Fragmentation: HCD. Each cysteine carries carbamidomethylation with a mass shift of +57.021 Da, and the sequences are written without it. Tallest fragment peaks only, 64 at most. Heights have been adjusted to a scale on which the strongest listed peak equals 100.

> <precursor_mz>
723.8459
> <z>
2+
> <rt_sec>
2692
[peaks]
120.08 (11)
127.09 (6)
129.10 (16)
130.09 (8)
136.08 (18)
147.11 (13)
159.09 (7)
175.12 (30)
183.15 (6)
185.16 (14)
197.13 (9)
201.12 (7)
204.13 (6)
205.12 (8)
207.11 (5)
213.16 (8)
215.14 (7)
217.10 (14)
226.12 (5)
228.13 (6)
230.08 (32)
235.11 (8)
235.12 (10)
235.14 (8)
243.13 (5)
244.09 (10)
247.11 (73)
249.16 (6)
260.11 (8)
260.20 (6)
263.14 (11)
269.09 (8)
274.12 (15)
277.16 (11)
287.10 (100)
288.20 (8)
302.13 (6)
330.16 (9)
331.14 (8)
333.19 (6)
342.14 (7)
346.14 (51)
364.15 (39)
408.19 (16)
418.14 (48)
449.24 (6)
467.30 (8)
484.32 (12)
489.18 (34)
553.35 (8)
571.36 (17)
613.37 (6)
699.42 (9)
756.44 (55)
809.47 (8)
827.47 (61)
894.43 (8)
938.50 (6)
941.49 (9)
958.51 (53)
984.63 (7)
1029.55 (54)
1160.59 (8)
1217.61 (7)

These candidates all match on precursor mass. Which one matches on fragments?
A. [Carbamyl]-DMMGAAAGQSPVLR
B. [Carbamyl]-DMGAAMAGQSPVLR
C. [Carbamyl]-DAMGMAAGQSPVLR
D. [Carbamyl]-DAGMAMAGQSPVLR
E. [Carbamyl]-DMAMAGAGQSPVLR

It is D, [Carbamyl]-DAGMAMAGQSPVLR. The number of matched b and y ions is 7 for A, 11 for B, 11 for C, 15 for D and 7 for E.

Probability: 99%
Peak identities: 287.10 b3 | 827.47 y8 | 756.44 y7 | 1029.55 y10 | 958.51 y9 | 418.14 b4 | 489.18 b5 | 230.08 b2 | 175.12 y1 | 571.36 y5 | 274.12 int AMA | 185.16 int VL-CO | 484.32 y4 | 699.42 y6 | 941.49 y9-NH3 | 197.13 int PV | 553.35 y5-H2O | 1160.59 y11 | 269.09 b3-H2O | 260.11 int AGM | 288.20 y2 | 213.16 int VL | 467.30 y4-NH3 | 331.14 int AGMA | 809.47 y8-H2O | 1217.61 y12